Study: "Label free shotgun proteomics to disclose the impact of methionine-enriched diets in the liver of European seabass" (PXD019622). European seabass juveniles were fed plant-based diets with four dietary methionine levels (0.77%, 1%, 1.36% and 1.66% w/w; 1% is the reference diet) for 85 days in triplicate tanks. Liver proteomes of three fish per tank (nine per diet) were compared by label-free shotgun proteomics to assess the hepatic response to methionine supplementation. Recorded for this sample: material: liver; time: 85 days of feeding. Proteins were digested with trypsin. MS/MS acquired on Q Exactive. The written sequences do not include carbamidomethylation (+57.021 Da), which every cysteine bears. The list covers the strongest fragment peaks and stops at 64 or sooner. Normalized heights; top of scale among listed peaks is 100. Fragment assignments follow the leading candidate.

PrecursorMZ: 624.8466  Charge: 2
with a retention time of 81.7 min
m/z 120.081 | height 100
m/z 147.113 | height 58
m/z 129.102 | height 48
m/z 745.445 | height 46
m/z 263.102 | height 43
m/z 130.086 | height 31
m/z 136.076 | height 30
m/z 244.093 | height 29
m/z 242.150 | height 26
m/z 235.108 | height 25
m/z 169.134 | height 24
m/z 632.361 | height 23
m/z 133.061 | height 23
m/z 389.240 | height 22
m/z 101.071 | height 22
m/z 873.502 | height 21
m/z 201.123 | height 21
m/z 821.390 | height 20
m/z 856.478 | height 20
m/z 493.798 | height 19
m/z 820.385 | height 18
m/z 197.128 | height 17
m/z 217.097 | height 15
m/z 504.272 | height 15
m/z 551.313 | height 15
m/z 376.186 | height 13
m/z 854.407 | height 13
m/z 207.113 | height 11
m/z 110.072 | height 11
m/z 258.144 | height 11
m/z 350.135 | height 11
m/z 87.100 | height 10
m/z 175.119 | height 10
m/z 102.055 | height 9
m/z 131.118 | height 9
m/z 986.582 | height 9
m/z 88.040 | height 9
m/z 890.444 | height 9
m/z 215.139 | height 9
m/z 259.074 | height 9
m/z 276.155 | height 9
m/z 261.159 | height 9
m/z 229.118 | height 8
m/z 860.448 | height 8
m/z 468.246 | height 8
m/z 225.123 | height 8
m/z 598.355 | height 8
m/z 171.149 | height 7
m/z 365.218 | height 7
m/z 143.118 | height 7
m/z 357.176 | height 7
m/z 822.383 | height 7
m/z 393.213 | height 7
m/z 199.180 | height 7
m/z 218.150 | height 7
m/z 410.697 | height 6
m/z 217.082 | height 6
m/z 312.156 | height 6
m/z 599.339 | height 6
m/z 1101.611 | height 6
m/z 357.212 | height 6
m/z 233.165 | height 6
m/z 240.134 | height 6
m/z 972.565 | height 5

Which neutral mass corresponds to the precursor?
Using (m/z − 1.00728) × 2, the mass is 1247.679 Da.

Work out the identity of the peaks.
  147.113 y1
  276.155 y2
  389.240 y3
  632.361 y5
  745.445 y6
  873.502 y7
  986.582 y8
  493.798 y8^2+
  1101.611 y9
  551.313 y9^2+
  263.102 b2
  376.186 b3
  860.448 b7
  129.102 y1-H2O
  130.086 y1-NH3
  258.144 y2-H2O
  856.478 y7-NH3
  235.108 a2
  201.123 int. DL-CO
  229.118 int. DL
  242.150 int. LQ
  357.176 int. DLQ
  357.212 int. LKD
  88.040 imm D
  101.071 imm Q
  102.055 imm E
  120.081 imm F

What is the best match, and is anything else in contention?
- FDLQLKDLEK: 99%

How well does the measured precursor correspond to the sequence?
m/z (calc) = 624.8454; error = +2.0 ppm.

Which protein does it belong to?
Small ribosomal subunit protein uS8 (A0A8C4HZ83), residues 92 to 101.

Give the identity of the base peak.
The ion at m/z 120.081 is imm F, corresponding to the immonium ion of phenylalanine.